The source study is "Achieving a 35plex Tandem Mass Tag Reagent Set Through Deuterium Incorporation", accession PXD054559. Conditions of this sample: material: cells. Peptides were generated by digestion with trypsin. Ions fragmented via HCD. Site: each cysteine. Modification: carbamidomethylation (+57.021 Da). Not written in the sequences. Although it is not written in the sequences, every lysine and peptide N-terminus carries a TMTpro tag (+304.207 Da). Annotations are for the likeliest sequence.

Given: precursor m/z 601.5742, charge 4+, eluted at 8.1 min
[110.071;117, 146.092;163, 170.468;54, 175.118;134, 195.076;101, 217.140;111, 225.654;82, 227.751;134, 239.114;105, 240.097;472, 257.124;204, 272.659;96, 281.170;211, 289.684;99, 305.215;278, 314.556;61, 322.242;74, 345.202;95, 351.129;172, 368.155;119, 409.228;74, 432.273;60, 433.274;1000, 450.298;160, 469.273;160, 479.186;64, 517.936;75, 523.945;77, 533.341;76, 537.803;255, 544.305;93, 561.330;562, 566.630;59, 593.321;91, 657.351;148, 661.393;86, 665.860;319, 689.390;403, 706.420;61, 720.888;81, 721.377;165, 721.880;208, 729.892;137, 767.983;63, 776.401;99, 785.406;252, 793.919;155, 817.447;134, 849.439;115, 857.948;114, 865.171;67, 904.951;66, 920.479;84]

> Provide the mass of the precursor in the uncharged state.
In daltons, 2402.268, from (m/z − 1.00728) × 4.

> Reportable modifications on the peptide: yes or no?
No reportable modification.

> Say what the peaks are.
y1+ +R = 175.118, y5++ = 469.273, y6++ +H = 537.803, y8++ +QQ = 665.860, y9++ +Q = 729.892, y10++ +Q = 793.919, y11++ +Q = 857.948, b1+ +Q = 433.274, b2+ +Q = 561.330, b3+ +Q = 689.390, b4+ +Q = 817.447, y7-NH3++ = 593.321, y8-NH3++ = 657.351, y9-H2O++ = 720.888, y9-NH3++ = 721.377, y10-NH3++ = 785.406, y11-NH3++ = 849.439, b2-NH3+ = 544.305, a2+ = 533.341, a3+ = 661.393, int(QQ) = 257.124, immonium H = 110.071, intact tag = 305.215, y9-NH3++ M+1 = 721.880

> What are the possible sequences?
QQQQQQQQHSENKR
Est. probability: 99%

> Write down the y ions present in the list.
y1, y5, y6, y8, y9, y10 and y11.